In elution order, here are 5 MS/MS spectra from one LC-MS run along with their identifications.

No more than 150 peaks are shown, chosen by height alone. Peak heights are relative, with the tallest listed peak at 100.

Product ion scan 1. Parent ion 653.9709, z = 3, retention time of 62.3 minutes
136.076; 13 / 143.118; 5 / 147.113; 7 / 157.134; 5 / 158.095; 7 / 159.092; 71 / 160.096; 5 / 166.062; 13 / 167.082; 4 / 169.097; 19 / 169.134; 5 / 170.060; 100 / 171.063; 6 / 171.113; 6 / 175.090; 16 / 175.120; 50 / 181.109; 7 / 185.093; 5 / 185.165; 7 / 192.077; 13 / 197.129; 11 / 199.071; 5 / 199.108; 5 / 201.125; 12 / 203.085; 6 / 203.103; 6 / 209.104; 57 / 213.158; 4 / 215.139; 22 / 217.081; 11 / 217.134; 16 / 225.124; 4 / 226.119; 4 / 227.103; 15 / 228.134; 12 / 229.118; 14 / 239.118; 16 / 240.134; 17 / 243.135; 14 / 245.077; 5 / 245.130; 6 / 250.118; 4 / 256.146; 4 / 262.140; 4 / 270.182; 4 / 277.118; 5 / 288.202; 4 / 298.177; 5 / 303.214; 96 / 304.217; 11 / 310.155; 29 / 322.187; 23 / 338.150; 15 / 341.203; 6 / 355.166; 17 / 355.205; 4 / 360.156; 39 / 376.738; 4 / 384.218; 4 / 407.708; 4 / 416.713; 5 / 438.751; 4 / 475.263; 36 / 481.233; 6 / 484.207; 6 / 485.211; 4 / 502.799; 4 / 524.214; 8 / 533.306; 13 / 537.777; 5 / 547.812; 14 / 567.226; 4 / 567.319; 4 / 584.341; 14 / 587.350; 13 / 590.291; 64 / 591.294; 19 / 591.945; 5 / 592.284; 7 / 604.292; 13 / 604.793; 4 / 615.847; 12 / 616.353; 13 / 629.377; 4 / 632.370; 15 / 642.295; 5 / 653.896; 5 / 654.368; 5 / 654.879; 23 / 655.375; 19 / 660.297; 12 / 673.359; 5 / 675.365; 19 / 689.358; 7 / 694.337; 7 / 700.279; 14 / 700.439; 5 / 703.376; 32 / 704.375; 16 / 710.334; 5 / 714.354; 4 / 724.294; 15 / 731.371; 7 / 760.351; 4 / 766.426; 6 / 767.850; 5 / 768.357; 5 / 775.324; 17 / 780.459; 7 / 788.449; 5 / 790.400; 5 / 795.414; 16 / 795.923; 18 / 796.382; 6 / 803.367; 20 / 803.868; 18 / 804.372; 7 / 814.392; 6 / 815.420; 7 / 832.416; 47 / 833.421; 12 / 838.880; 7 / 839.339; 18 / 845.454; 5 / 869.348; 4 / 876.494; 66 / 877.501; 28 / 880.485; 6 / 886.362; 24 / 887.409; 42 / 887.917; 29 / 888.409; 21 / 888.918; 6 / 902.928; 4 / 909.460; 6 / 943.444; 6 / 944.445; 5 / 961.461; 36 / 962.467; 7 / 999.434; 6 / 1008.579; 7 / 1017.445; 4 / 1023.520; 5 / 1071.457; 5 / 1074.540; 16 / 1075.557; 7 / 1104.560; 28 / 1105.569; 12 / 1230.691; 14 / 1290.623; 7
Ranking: {"WPAADESELEEIDGDKR": 0.99}
Elemental formula: C83H126N22O33
Assigned peaks:
mz,ion
158.095,y1-NH3
159.092,immonium W
160.096,immonium W+i
175.120,y1
240.134,internal PAA
256.146,a2
303.214,y2
304.217,y2+i
407.708,y7-H2O(2+)
416.713,y7(2+)
475.263,y4
481.233,y8(2+)
484.207,internal PAADE
537.777,y9(2+)
590.291,y5
591.294,y5+i
591.945,y16(3+)
592.284,y16(3+)+i
703.376,y6
704.375,y6+i
710.334,y12(2+)
767.850,y13(2+)
768.357,y13(2+)+i
803.367,y14(2+)
803.868,y14(2+)+i
804.372,y14(2+)+2i
832.416,y7
833.421,y7+i
838.880,y15(2+)
886.362,b8
887.409,y16(2+)
887.917,y16(2+)+i
943.444,y8-H2O
944.445,y8-H2O+i
961.461,y8
962.467,y8+i
999.434,b9
1074.540,y9
1290.623,y11

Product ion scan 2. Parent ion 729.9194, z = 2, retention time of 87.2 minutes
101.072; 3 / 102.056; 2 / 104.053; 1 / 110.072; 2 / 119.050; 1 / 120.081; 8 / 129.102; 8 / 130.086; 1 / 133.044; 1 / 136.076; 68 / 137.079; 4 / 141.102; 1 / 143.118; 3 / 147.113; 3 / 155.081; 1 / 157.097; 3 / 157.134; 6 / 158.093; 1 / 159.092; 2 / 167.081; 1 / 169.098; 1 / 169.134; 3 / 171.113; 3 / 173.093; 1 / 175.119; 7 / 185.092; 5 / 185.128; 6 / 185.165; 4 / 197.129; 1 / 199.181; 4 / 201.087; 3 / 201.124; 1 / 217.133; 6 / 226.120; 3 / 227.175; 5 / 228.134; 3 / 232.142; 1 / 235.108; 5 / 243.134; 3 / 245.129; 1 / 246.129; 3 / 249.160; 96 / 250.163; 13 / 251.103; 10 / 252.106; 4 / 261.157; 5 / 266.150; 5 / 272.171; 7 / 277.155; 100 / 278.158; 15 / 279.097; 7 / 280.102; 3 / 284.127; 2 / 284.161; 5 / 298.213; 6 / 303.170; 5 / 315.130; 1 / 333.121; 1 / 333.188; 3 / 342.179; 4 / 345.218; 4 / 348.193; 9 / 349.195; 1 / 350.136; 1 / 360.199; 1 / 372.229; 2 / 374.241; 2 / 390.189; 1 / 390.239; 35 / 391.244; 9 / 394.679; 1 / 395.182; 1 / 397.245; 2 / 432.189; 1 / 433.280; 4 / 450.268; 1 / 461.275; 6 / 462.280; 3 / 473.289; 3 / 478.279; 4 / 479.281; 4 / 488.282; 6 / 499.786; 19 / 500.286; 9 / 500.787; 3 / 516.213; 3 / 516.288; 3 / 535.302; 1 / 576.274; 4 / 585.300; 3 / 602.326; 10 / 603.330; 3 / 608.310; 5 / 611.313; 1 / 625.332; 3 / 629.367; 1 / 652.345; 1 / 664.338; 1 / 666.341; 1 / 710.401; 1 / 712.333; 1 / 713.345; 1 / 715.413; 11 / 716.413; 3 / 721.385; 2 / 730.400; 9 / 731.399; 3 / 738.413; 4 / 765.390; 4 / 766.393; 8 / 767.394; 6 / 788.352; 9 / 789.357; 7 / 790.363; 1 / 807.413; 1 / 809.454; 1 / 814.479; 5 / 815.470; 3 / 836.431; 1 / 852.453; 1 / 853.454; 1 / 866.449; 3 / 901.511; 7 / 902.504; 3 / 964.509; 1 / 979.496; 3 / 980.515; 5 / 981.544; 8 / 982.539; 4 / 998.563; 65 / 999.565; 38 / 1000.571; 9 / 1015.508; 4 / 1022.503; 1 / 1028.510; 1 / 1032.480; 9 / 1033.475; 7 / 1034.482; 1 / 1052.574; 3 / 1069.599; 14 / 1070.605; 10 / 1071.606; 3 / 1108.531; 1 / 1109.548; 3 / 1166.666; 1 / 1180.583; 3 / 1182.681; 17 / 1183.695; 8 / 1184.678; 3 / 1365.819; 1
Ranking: {"YILAPSVLNNLNK": 0.99}
Elemental formula: C67H111N17O19
Assigned peaks:
mz,ion
129.102,y1-H2O
130.086,y1-NH3
136.076,immonium Y
137.079,immonium Y+i
141.102,internal AP-CO
147.113,y1
157.097,internal PS-CO
157.134,internal LA-CO
167.081,internal PS-H2O
169.098,internal AP
185.092,internal PS
185.128,internal LA
199.181,internal IL-CO
227.175,internal IL
228.134,internal LN
249.160,a2
250.163,a2+i
261.157,y2
266.150,internal PSV-H2O
277.155,b2
278.158,b2+i
284.161,internal PSV
298.213,internal ILA
342.179,internal LNN
372.229,b3-H2O
374.241,y3
390.239,b3
391.244,b3+i
397.245,internal PSVL
433.280,a4
461.275,b4
462.280,b4+i
488.282,y4
499.786,y9(2+)
500.286,y9(2+)+i
500.787,y9(2+)+2i
535.302,y10(2+)
585.300,y5-NH3
602.326,y5
603.330,y5+i
625.332,internal PSVLNN
715.413,y6
716.413,y6+i
814.479,y7
901.511,y8
981.544,y9-NH3
982.539,y9-NH3+i
998.563,y9
999.565,y9+i
1000.571,y9+2i
1052.574,y10-NH3
1069.599,y10
1070.605,y10+i
1071.606,y10+2i
1182.681,y11
Apparently also in the isolation window: DYAENVTADFGVR (2+, m/z 728.84): y1 175.119, b2 279.097, b3 350.136, y4 478.279, y6 664.338, y7 765.390

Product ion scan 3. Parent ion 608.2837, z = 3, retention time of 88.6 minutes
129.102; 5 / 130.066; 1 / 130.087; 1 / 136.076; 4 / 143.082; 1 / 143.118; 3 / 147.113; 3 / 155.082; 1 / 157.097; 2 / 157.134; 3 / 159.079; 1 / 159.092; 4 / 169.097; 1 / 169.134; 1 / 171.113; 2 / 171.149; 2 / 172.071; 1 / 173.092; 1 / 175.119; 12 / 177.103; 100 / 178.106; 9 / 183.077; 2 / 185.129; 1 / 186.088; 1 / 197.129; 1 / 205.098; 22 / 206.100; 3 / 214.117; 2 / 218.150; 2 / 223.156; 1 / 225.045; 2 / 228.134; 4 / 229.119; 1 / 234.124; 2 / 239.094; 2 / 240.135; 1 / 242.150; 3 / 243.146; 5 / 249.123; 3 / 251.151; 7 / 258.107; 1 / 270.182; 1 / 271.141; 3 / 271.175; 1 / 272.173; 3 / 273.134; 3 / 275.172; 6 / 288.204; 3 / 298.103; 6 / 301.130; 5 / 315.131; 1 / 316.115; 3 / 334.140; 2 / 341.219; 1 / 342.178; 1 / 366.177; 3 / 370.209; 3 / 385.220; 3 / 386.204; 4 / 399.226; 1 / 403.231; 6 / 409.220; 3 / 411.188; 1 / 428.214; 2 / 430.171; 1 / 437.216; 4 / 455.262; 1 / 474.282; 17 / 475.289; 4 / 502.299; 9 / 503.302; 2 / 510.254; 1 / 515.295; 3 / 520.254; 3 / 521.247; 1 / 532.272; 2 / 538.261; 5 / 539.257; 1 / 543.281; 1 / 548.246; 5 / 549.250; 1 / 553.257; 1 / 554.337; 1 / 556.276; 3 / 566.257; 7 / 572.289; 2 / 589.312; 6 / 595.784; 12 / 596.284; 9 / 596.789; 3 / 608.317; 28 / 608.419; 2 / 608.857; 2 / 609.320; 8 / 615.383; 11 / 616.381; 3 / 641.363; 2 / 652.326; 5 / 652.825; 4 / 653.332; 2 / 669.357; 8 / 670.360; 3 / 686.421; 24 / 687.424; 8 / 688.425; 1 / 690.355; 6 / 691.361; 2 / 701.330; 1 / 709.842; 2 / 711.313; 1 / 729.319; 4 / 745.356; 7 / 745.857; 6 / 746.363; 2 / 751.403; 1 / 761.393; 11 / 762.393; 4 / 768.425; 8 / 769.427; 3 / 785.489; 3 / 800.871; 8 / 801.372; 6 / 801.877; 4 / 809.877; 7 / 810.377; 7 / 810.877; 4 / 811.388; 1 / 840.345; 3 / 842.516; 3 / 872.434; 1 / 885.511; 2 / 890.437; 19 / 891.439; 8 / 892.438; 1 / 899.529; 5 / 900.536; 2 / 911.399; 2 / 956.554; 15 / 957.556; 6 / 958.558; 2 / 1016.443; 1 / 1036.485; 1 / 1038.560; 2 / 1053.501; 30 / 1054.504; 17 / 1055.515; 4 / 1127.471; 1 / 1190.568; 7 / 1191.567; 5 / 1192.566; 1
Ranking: {"GFEADLHYEATDWLR": 0.99}
Elemental formula: C83H115N21O26
Assigned peaks:
mz,ion
136.076,immonium Y
155.082,internal AT-H2O
159.092,immonium W
173.092,internal AT
175.119,y1
177.103,a2
178.106,a2+i
205.098,b2
206.100,b2+i
223.156,internal LH-CO
229.119,internal DL
251.151,internal LH
271.175,y2-NH3
273.134,internal HY-CO
288.204,y2
298.103,internal EAD-H2O
301.130,internal HY
316.115,internal EAD
334.140,b3
366.177,internal DLH
430.171,internal HYE
437.216,internal ADLH
474.282,y3
475.289,y3+i
572.289,y4-NH3
589.312,y4
595.784,y9(2+)
596.284,y9(2+)+i
596.789,y9(2+)+2i
652.326,y10(2+)
652.825,y10(2+)+i
653.332,y10(2+)+2i
690.355,y5
691.361,y5+i
701.330,y11-NH3(2+)
709.842,y11(2+)
745.356,y12(2+)
745.857,y12(2+)+i
746.363,y12(2+)+2i
761.393,y6
762.393,y6+i
800.871,y13-H2O(2+)
801.372,y13-H2O(2+)+i
801.877,y13-H2O(2+)+2i
809.877,y13(2+)
810.377,y13(2+)+i
810.877,y13(2+)+2i
872.434,y7-H2O
890.437,y7
891.439,y7+i
892.438,y7+2i
1036.485,y8-NH3
1053.501,y8
1054.504,y8+i
1055.515,y8+2i
1190.568,y9
1191.567,y9+i
1192.566,y9+2i

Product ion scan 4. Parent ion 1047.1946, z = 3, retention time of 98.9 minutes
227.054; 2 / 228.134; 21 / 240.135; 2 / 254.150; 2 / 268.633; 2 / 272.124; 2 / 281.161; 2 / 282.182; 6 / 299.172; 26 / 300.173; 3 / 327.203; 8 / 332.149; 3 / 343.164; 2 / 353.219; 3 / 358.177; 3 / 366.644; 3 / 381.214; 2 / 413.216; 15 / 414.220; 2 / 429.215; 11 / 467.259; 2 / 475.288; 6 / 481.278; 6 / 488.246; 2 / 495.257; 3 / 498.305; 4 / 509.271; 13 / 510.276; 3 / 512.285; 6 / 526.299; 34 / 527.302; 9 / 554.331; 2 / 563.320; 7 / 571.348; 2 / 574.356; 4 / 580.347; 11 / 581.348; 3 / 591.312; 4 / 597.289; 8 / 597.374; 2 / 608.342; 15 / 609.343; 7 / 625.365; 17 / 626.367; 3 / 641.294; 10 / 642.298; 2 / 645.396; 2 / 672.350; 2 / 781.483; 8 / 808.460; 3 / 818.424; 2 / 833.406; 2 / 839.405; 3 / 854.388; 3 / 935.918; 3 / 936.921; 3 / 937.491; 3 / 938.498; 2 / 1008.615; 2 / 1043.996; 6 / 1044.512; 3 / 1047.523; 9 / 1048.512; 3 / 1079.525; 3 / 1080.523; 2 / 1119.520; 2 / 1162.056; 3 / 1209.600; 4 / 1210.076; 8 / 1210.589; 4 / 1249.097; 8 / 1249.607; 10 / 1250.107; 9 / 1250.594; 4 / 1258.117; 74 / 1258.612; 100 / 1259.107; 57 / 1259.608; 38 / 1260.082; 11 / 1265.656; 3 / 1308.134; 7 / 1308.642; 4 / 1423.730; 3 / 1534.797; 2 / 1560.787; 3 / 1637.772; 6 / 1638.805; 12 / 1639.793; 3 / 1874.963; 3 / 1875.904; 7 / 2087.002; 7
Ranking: {"NIANLVPPYAPDGEQHGTSAAVEYAVNTLK": 0.99}
Elemental formula: C139H215N37O46
Assigned peaks:
mz,ion
228.134,b2
281.161,b3-H2O
299.172,b3
300.173,b3+i
327.203,internal NLV
358.177,internal PPY
413.216,b4
414.220,b4+i
429.215,internal PPYA
475.288,y4
498.305,a5
509.271,b5-NH3
510.276,b5-NH3+i
526.299,b5
527.302,b5+i
574.356,y5
597.374,a6
608.342,b6-NH3
609.343,b6-NH3+i
625.365,b6
626.367,b6+i
641.294,internal PPYAPD
642.298,internal PPYAPD+i
645.396,y6
808.460,y7
937.491,y8
938.498,y8+i
1043.996,y20(2+)
1079.525,y21(2+)
1209.600,y23(2+)
1249.097,y24-H2O(2+)
1249.607,y24-H2O(2+)+i
1250.107,y24-H2O(2+)+2i
1258.117,y24(2+)
1258.612,y24(2+)+i
1259.107,y24(2+)+2i
1259.608,y24(2+)+3i
1265.656,b12
1423.730,y14
1560.787,y15
1874.963,y18
2087.002,y20

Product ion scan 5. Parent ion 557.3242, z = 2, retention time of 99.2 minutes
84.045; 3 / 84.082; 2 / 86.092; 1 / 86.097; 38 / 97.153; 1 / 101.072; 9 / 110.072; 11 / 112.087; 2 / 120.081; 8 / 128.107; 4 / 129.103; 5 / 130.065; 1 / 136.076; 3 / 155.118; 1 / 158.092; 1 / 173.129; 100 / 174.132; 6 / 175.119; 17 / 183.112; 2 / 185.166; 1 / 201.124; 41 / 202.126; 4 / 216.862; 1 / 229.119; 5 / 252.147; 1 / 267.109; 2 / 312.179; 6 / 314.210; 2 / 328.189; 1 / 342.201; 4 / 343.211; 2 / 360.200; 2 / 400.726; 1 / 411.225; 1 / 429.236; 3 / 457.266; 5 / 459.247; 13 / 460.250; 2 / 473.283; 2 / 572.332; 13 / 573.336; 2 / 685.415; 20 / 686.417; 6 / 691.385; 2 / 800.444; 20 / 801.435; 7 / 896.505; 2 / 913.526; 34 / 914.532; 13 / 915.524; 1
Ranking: {"TVLDLLFHR": 0.99}
Elemental formula: C52H84N14O13
Assigned peaks:
mz,ion
86.097,immonium L/I
110.072,immonium H
112.087,immonium R-NH3
120.081,immonium F
158.092,y1-NH3
173.129,a2
174.132,a2+i
175.119,y1
183.112,b2-H2O
201.124,b2
202.126,b2+i
229.119,internal LD
312.179,y2
314.210,b3
328.189,internal VLD
342.201,internal LDL
343.211,y5(2+)
400.726,y6(2+)
411.225,b4-H2O
429.236,b4
457.266,y7(2+)
459.247,y3
460.250,y3+i
572.332,y4
573.336,y4+i
685.415,y5
686.417,y5+i
800.444,y6
896.505,y7-NH3
913.526,y7
914.532,y7+i

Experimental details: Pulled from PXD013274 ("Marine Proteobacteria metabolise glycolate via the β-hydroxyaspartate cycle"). The specimen is from Paracoccus denitrificans PD1222. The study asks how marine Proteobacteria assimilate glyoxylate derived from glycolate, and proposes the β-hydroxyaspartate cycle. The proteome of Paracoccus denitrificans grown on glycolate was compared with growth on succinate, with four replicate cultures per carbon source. Conditions of this sample: strain: PD1222; material: cells; time: mid-exponential phase; extract: SDS lysate, tryptic peptides (SP3). The digest was prepared with trypsin. Instrument for these spectra: Q Exactive.